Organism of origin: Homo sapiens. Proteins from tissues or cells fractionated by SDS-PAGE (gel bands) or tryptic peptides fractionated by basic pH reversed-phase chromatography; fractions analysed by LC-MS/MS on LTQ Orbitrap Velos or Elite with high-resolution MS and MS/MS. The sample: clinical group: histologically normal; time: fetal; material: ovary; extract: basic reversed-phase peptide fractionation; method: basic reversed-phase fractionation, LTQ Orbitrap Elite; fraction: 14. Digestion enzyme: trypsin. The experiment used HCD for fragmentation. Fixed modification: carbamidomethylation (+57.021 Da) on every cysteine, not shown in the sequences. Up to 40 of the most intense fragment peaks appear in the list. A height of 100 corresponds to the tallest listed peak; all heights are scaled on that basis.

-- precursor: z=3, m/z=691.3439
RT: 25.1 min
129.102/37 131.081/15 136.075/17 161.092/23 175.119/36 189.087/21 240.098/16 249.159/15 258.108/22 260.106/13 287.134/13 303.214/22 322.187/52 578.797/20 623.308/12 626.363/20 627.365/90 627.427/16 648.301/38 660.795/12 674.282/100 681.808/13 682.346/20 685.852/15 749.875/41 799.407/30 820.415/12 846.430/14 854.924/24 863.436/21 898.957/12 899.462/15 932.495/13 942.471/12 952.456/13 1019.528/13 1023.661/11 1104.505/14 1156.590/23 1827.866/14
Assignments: 175.119: y(1), 303.214: y(2), 682.346: y(5), 932.495: y(7), 1019.528: y(8), 1156.590: y(9), 578.797: y(9)^2+, 749.875: y(13)^2+, 799.407: y(14)^2+, 863.436: y(15)^2+, 898.957: y(16)^2+, 942.471: y(17)^2+, 189.087: b(2), 854.924: y(15)-NH3^2+, 258.108: b(3)-H2O, 161.092: a(2), 287.134: int(SAQ), 136.075: Y immonium, 899.462: y(16)^2+ 13C
Best match: TSSAQVEGGVHSLHSYEKR
ID confidence: 99%
Competing matches: nothing close
Modified residues: none
Monoisotopic mass: 2071.0083 Da
Bonds covered: 11 of 18
Source protein: Inosine-5'-monophosphate dehydrogenase 2 (IMPDH2, P12268)
Location: 494-512
Measured neutral mass: 2071.010 Da